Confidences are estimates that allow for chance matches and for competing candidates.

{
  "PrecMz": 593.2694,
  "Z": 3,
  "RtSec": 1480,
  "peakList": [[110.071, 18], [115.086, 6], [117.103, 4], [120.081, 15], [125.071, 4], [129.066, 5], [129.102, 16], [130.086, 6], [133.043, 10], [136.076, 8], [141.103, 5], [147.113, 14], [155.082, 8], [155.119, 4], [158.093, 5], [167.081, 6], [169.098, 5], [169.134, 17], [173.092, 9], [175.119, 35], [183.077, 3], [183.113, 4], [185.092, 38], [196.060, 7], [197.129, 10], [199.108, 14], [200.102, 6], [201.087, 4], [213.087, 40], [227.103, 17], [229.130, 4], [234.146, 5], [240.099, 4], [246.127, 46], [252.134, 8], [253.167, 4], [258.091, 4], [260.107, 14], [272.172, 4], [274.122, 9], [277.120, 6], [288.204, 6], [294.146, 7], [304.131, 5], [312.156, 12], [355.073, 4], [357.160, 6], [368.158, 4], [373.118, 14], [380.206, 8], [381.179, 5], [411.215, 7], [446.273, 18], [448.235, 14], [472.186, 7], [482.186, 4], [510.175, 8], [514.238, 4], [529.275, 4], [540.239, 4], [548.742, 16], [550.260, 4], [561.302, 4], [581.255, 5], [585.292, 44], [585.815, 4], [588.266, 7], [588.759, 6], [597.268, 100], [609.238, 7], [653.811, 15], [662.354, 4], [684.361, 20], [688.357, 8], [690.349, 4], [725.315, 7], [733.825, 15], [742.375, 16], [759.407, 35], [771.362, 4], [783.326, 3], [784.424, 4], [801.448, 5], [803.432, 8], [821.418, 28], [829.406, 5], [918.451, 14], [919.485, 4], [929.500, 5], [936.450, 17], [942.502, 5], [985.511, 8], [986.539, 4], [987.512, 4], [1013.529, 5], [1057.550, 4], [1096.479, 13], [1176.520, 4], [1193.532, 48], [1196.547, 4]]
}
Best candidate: DPVC(cam)LPC(cam)DHVHC(cam)LR, probability 99%
Modified residues: carbamidomethylation on C4, carbamidomethylation on C7 and carbamidomethylation on C12 | Error: +0.3 ppm | Bond coverage: 12 of 13 | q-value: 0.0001 | Protein: E3 ubiquitin-protein ligase RNF213 (RNF213, Q63HN8) | Position in protein: 4006-4019 | Neutral mass: 1776.786 Da | Residues whose order the peaks leave open: D1-P2
Explained peaks:
110.071: imm(H)
133.043: imm(C(cam))
158.093: y1-NH3
169.134: internal PV-CO
175.119: y1
185.092: a2
197.129: internal PV
213.087: b2
246.127: internal C(cam)L-CO
258.091: internal PC(cam)
260.107: internal VC(cam)
274.122: internal C(cam)L
288.204: y2
294.146: b3-H2O
312.156: b3
357.160: internal PVC(cam)
373.118: internal PC(cam)D
411.215: y6 2+
448.235: y3
472.186: b4
510.175: internal PC(cam)DH
548.742: y8 2+
585.292: y4
588.266: y9-H2O 2+
588.759: y9-NH3 2+
653.811: y10 2+
684.361: y5
725.315: y11-NH3 2+
733.825: y11 2+
821.418: y6
936.450: y7
1096.479: y8
1193.532: y9

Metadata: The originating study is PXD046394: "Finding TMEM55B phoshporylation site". Sampled organism(s): Homo sapiens. Recorded for this sample: strain: U2OS; material: cells; genotype: TMEM55B wild type-GFP expression (adenovirus); extract: GFP pull-down, gel band, chymotrypsin digest. Fragmentation was carried out by HCD, with Orbitrap Fusion Lumos as the instrument.